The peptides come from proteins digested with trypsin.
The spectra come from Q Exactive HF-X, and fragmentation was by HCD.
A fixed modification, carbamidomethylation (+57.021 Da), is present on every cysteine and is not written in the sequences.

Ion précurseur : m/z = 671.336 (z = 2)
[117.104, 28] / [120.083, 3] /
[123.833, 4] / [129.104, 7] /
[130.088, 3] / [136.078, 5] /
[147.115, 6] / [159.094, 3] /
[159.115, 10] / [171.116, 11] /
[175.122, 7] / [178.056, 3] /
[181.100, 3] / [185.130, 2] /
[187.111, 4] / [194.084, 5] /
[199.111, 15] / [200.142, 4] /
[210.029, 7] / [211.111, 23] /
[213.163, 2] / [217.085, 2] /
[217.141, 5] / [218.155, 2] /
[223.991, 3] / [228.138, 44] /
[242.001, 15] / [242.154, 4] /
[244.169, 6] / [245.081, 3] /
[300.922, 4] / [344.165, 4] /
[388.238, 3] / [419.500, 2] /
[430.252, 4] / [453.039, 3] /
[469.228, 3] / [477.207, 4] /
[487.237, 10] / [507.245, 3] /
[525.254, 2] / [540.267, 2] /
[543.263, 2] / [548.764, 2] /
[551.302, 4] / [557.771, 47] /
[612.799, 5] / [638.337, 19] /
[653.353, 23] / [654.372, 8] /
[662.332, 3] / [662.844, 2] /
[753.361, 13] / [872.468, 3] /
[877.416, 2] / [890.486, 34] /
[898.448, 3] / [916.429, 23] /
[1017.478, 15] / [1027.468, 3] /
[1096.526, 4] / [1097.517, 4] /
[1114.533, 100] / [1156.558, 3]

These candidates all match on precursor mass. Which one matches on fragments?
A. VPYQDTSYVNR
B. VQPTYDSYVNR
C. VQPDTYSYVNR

Option B.

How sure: 99%
Interpreted peaks: {"136.078": "imm Y", "171.116": "int. PT-CO", "175.122": "y(1)+", "181.100": "int. PT-H2O", "199.111": "int. PT", "200.142": "a(2)+", "211.111": "b(2)-NH3+", "228.138": "b(2)+", "388.238": "y(3)+", "477.207": "int. PTYD", "548.764": "y(9)-H2O++", "551.302": "y(4)+", "557.771": "y(9)++", "612.799": "y(10)-H2O++", "638.337": "y(5)+", "662.332": "precursor-H2O++", "753.361": "y(6)+", "916.429": "y(7)+", "1017.478": "y(8)+", "1096.526": "y(9)-H2O+", "1114.533": "y(9)+"}